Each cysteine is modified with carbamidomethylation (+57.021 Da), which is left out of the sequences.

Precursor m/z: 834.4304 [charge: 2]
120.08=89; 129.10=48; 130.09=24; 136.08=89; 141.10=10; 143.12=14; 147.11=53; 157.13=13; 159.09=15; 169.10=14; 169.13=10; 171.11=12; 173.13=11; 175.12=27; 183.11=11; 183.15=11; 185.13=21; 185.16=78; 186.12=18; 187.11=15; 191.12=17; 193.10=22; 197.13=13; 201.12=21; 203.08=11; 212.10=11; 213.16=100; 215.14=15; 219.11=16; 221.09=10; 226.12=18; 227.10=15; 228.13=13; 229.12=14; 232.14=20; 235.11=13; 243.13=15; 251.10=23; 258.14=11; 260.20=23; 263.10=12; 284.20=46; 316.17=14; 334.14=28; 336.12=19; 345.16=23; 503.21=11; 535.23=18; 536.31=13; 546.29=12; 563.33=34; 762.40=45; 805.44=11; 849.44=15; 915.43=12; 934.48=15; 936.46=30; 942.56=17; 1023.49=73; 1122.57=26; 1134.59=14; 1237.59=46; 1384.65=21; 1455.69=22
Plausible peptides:
1. VLAFDVSSSPEFELK | 99%
Elemental formula: C77H118N16O25
Calculated mass: 1666.8454 Da
Mass error: +0.5 ppm
From protein: Interferon regulatory factor 2 binding protein 1 (IRF2BP1, A0A671WQ58)
Position in protein: 261-275
Taxon: Sparus aurata
Measured neutral mass: 1666.846 Da
Order not shown by the fragments: V1-L2, P10-E11, F12-E13
Fragment annotation:
120.08=89 [immonium F]; 129.10=48 [y1-H2O]; 130.09=24 [y1-NH3]; 136.08=89 [unknown]; 141.10=10 [unknown]; 143.12=14 [unknown]; 147.11=53 [y1]; 157.13=13 [int(LA-CO)]; 159.09=15 [unknown]; 169.10=14 [int(VS-H2O)]; 169.13=10 [unknown]; 171.11=12 [unknown]; 173.13=11 [unknown]; 175.12=27 [unknown]; 183.11=11 [unknown]; 183.15=11 [unknown]; 185.13=21 [int(LA)]; 185.16=78 [a2]; 186.12=18 [unknown]; 187.11=15 [int(VS)]; 191.12=17 [int(AF-CO)]; 193.10=22 [unknown]; 197.13=13 [unknown]; 201.12=21 [unknown]; 203.08=11 [unknown]; 212.10=11 [unknown]; 213.16=100 [b2]; 215.14=15 [int(EL-CO)]; 219.11=16 [int(AF)]; 221.09=10 [unknown]; 226.12=18 [unknown]; 227.10=15 [int(PE)]; 228.13=13 [unknown]; 229.12=14 [unknown]; 232.14=20 [unknown]; 235.11=13 [int(FD-CO)]; 243.13=15 [int(EL)]; 251.10=23 [unknown]; 258.14=11 [unknown]; 260.20=23 [y2]; 263.10=12 [int(FD)]; 284.20=46 [b3]; 316.17=14 [unknown]; 334.14=28 [int(AFD)]; 336.12=19 [unknown]; 345.16=23 [unknown]; 503.21=11 [int(PEFE)]; 535.23=18 [unknown]; 536.31=13 [y4]; 546.29=12 [b5]; 563.33=34 [unknown]; 762.40=45 [y6]; 805.44=11 [unknown]; 849.44=15 [y7]; 915.43=12 [unknown]; 934.48=15 [unknown]; 936.46=30 [y8]; 942.56=17 [unknown]; 1023.49=73 [y9]; 1122.57=26 [y10]; 1134.59=14 [unknown]; 1237.59=46 [y11]; 1384.65=21 [y12]; 1455.69=22 [y13]

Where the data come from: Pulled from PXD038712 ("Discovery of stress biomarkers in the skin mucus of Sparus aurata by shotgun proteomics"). The sample was taken from Sparus aurata. The sample: material: skin mucus; treatment: hypoxia. Proteins were subjected to digestion with trypsin. Acquired on Q Exactive.